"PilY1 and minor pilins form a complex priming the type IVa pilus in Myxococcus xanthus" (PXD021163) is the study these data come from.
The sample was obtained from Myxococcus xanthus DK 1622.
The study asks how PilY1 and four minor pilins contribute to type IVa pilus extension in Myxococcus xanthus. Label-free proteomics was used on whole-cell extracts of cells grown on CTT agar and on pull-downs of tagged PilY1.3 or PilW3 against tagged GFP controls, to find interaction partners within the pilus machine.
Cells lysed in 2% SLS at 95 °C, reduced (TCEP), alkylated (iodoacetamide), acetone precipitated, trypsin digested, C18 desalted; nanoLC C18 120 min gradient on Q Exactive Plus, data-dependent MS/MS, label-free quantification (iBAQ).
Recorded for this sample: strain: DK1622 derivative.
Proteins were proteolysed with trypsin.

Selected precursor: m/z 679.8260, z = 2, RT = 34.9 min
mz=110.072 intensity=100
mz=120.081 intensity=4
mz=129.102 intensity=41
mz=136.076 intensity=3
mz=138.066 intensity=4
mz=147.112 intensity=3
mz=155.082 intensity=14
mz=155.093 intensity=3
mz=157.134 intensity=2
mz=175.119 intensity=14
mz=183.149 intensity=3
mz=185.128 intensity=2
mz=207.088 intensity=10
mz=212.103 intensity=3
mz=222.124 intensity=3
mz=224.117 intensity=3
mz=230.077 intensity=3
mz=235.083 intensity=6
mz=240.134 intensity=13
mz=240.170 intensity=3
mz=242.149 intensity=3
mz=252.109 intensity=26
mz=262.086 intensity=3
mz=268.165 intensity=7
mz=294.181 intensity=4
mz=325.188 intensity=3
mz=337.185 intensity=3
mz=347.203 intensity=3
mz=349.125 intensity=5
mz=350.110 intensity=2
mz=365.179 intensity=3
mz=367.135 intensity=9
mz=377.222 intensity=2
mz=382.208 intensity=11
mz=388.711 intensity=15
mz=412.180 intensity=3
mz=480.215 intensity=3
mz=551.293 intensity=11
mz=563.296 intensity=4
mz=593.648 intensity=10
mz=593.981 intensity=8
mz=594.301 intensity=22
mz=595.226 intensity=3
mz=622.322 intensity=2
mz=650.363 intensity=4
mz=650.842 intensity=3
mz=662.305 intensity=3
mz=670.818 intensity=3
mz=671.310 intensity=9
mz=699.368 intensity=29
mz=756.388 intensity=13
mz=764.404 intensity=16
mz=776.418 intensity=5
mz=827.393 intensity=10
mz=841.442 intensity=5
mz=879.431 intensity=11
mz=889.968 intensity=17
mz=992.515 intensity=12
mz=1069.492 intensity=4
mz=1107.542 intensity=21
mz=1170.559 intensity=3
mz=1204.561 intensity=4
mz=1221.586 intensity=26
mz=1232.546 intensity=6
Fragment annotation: y1+ 175.119, y3+ 347.203, y5+ 551.293, y6+ 650.363, y7+ 764.404, y8+ 879.431, y9+ 992.515, y10+ 1107.542, y11+ 1221.586, b2+ 252.109, b3+ 367.135, b4+ 480.215, y11-NH3+ 1204.561, b2-NH3+ 235.083, b3-H2O+ 349.125, b3-NH3+ 350.110, a2+ 224.117, prec-H2O++ 670.818, prec-NH3++ 671.310, internal ND 230.077, Imm-H 110.072, Imm-F 120.081
Peptide call: HNDLDNVGFTAR
Probability: 0.99
Alternatives: n/a
Monoisotopic mass: 1357.6375 Da
Error: -0.0 ppm
Explained intensity: 49%
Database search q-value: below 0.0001
Protein: Alanine--tRNA ligase (alaS, Q1D084)
Residues: 77-88
Neutral mass: 1357.637 Da
Residues whose order the peaks leave open: G8-F9, T10-A11